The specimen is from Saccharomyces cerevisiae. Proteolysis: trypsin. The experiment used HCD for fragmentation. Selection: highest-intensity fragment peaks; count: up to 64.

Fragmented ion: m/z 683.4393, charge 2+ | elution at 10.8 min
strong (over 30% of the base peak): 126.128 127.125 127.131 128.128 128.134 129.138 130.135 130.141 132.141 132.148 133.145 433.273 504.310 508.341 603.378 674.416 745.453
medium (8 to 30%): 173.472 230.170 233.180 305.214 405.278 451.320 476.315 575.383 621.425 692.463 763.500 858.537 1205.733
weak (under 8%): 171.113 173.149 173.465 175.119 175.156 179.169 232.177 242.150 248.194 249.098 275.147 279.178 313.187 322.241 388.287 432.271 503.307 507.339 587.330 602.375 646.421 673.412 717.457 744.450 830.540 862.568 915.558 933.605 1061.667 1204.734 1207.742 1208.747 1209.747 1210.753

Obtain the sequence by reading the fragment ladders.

Precursor m/z 683.4393, charge 2+, neutral mass 1364.864 Da.

The y ions, taken from the C-terminus, build up from water plus a proton (19.018):
y1 451.320: +432.302 = K(+304.21)
y2 508.341: +57.021 = G
y3 621.425: +113.084 = L/I
y4 692.463: +71.038 = A
y5 763.500: +71.037 = A
y6 862.568: +99.068 = V
y7 933.605: +71.037 = A
Final y -> MH+: 432.27 = Q with the terminal +304.21

From the N-terminus, the b series, with one proton (1.007) as its origin:
b1 433.273: +432.266 = Q with the terminal +304.21
b2 504.310: +71.037 = A
b3 603.378: +99.068 = V
b4 674.416: +71.038 = A
b5 745.453: +71.037 = A
b6 858.537: +113.084 = L/I
b7 915.558: +57.021 = G
The whole peptide (MH+ - H2O) lies 432.30 above the last b ion, matching K(+304.21)

[iTRAQ8plex]-QAVAALGK[iTRAQ8plex], calculated mass 1364.860 Da, is the peptide that was matched. These steps cannot tell L from I.

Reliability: firm
Peak labels:
mz,ion
451.320,y1
508.341,y2
621.425,y3
692.463,y4
763.500,y5
862.568,y6
933.605,y7
433.273,b1
504.310,b2
603.378,b3
674.416,b4
745.453,b5
858.537,b6
915.558,b7
405.278,a1
476.315,a2
575.383,a3
646.421,a4
717.457,a5
830.540,a6
242.150,internal AVA
313.187,internal AVAA
305.214,cleaved tag